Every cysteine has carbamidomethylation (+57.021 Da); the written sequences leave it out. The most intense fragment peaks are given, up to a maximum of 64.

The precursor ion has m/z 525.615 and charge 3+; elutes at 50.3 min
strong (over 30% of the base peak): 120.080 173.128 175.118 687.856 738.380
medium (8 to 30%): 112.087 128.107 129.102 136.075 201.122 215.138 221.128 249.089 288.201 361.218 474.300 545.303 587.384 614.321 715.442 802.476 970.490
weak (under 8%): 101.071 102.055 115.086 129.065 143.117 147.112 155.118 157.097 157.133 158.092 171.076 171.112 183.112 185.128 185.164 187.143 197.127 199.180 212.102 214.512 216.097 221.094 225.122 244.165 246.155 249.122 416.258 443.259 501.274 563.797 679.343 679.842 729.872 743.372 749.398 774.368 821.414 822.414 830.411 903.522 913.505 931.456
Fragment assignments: 175.118 -> y(1) +R, 288.201 -> y(2) +L, 416.258 -> y(3) +Q, 545.303 -> y(4) +E, 774.368 -> y(6) +ND, 970.490 -> y(8) +PV, 563.797 -> y(9)++ +R, 614.321 -> y(10)++ +T, 687.856 -> y(11)++ +F, 738.380 -> y(12)++ +T, 201.122 -> b(2) +VT, 158.092 -> y(1)-NH3, 679.343 -> y(11)-NH3++, 729.872 -> y(12)-NH3++, 183.112 -> b(2)-H2O, 173.128 -> a(2), 197.127 -> int(PV), 221.128 -> int(TF-CO), 249.122 -> int(TF), 101.071 -> immonium Q, 102.055 -> immonium E, 112.087 -> immonium R-NH3, 120.080 -> immonium F, 679.842 -> y(11)-NH3++ 13C
Candidate: VTFTRPVNDEQLR, firm, 99%
Formula: C68H111N21O22 | Monoisotopic mass: 1573.8213 Da | Cleavages seen: 10 of 12 | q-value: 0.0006 | Source protein: Collagen alpha-4(VI) chain (Col6a4, A0A2B4S7W0) | Position in protein: 7855-7867
Probably mixed in: M[+15.9949]TSQLLSVR, 2+, precursor 525.78. Ions: 249.089 -> b(2), 361.218 -> y(3), 474.300 -> y(4), 587.384 -> y(5), 715.442 -> y(6), 802.476 -> y(7), 903.522 -> y(8)

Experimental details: Sample: Stylophora pistillata. Bleached skeletal powder cross-linked with BS3 (5 or 10 mM), decalcified in 0.5 M EDTA into soluble and insoluble fractions, SDS-PAGE stacked, in-gel trypsin digestion; C18 reversed-phase LC-MS/MS on Q Exactive HF, cross-link search. Sample details: material: skeleton (cleaned skeletal powder); treatment: BS3 cross-linking; extract: EDTA-insoluble skeletal organic matrix. Digestion: trypsin. MS used: Q Exactive HF.